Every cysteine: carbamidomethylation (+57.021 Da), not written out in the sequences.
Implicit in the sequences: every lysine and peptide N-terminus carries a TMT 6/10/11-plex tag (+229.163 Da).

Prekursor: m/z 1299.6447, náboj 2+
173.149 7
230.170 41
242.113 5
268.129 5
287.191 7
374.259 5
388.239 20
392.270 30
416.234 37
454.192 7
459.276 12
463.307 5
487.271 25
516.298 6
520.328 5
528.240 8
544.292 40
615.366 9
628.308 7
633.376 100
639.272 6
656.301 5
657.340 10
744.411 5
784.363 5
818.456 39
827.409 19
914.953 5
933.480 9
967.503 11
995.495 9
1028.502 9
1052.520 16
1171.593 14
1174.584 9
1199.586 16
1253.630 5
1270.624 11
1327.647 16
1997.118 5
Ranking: no confident match

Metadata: In terms of species, the sample is from Mus musculus. Sample conditions: strain: C57BL/6J; genotype: wild type. The proteins had been digested by trypsin. Analysis was carried out on Orbitrap Fusion Lumos.